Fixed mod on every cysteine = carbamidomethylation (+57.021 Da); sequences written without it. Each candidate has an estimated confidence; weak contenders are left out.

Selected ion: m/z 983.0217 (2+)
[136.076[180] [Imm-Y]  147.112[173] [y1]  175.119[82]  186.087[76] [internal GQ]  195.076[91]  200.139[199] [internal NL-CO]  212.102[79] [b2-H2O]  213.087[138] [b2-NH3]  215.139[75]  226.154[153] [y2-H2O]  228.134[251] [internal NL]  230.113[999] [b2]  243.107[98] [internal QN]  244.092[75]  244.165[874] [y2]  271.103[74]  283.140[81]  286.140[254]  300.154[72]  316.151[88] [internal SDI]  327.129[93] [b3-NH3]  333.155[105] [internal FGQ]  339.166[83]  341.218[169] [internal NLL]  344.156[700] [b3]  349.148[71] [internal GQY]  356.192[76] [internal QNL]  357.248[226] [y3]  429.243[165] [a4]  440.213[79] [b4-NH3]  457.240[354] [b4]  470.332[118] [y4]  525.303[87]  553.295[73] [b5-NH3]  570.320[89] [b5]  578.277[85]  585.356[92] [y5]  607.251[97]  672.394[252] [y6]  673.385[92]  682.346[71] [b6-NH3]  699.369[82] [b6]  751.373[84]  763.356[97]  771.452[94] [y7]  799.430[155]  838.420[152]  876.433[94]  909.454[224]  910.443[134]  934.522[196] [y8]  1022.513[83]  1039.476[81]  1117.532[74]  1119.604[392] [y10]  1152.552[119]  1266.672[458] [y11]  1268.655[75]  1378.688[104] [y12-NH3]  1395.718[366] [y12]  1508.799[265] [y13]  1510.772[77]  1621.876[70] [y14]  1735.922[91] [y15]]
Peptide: TQNLLEFGQYVSDILPK [99%]
Modifications: none
Calculated mass: 1964.0255 Da
Error: +1.7 ppm
Share of listed intensity explained: 75%
Cleavages seen: 14 of 16
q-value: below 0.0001
Source protein: NADH dehydrogenase [ubiquinone] iron-sulfur protein 3, mitochondrial (DPMN_178284, A0A9D4EEQ9)
Location: 57-73
Observed mass: 1964.029 Da

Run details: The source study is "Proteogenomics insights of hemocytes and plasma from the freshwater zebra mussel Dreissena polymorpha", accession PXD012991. Sample organism: Dreissena polymorpha. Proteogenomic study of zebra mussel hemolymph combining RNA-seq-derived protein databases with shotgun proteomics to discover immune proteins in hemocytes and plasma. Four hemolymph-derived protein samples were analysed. Protease: trypsin. MS instrument: Q Exactive.